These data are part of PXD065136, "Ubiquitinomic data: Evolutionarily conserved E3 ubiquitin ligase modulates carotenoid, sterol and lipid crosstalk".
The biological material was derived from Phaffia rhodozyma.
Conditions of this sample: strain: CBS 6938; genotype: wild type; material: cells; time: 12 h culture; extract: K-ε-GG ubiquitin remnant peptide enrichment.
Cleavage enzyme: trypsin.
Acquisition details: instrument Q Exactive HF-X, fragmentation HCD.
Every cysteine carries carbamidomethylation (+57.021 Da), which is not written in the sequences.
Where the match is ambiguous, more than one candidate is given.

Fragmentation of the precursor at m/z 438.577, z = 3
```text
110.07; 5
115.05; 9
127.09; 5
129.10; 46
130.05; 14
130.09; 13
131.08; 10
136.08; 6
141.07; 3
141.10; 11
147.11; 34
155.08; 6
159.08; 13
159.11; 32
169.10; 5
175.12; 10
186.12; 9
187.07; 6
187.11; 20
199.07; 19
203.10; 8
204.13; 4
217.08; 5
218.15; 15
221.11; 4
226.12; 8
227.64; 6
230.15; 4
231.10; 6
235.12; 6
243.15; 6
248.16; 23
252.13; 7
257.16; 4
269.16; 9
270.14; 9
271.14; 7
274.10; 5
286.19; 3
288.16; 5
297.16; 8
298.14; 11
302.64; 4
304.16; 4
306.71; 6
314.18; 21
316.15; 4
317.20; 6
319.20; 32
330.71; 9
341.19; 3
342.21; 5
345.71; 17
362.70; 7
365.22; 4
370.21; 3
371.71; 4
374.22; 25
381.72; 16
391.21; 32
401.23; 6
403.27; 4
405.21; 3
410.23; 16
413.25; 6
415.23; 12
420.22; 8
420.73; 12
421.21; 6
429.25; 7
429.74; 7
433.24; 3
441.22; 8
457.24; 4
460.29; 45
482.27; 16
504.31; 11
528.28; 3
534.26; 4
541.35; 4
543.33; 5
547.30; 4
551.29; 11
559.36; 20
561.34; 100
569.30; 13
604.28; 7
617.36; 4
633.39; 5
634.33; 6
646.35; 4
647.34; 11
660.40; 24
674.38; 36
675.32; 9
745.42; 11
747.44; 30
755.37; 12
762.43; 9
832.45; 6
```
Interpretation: GKGPAASADVK[GG]AK, probability 0.98
PTMs: a diglycine remnant of ubiquitin on K11 | Chemical formula: C55H96N18O19 | Cleavages seen: 9 of 12 | Source protein: 60s ribosomal protein l25 (A0A0F7SFU4) | Measured neutral mass: 1312.709 Da | Residues whose order the peaks leave open: G1-K2, P4-A6
What each peak is: y1 147.11, y2 218.15, y3 460.29, y4 559.36, y5 674.38, y6 745.42, y7 832.45, b2 186.12, b3 243.15, b6 482.27, b7 569.30, b9 755.37, y1-H2O 129.10, y1-NH3 130.09, y4-H2O 541.35, b2-NH3 169.10, b3-NH3 226.12, b7-H2O 551.29, internal SAD 274.10, internal GPAA 297.16, internal VK[GG]A 413.25, internal DVK[GG] 457.24, internal ADVK[GG] 528.28